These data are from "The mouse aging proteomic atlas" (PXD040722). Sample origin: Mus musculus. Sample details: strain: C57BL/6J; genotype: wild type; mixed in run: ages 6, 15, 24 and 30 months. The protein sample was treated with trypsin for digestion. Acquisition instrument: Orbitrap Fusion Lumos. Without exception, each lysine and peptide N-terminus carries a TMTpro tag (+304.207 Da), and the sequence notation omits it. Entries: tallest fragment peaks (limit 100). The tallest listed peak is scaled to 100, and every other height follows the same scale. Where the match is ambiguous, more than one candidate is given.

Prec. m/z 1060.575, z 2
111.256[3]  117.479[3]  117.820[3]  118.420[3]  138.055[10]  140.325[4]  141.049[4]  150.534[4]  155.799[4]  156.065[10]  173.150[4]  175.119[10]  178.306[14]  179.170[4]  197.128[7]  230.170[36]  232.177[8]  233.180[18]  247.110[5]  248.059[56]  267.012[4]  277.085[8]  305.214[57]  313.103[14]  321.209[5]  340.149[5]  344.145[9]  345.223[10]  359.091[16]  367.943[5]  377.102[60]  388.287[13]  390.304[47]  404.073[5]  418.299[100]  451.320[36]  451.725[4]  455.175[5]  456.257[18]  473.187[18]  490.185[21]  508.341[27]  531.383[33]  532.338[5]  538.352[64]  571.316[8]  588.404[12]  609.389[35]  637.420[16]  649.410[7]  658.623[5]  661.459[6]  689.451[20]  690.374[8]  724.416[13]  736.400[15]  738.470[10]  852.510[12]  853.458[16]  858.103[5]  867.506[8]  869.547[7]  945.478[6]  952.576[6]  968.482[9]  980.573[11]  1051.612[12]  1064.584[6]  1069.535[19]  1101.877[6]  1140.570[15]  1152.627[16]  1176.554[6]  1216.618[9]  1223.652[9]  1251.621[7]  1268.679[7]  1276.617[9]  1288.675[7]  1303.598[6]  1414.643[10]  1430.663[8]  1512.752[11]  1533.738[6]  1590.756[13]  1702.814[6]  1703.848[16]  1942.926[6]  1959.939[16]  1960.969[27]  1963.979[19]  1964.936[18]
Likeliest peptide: ILGTYQATDEDTGK [99%]
Chemical formula: C80[13C]14H152N18[15N]4O32
Calculated monoisotopic mass: 2119.1294 Da
Bonds covered: 13 of 13
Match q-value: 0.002
From protein: Desmoglein-3 (Dsg3, O35902)
Location: 405-418
Organism: Mus musculus
Cleavage: one end was not made by the enzyme
Ion assignments:
m/z 418.299: b1
m/z 305.214: cleaved tag
m/z 390.304: a1
m/z 451.320: y1
m/z 609.389: y3
m/z 531.383: b2
m/z 508.341: y2
m/z 689.451: b4
m/z 1069.535: y7
m/z 853.458: y5
m/z 1140.570: y8
m/z 724.416: y4
m/z 852.510: b5
m/z 588.404: b3
m/z 1051.612: b7
m/z 980.573: b6
m/z 968.482: y6
m/z 952.576: a6
m/z 661.459: a4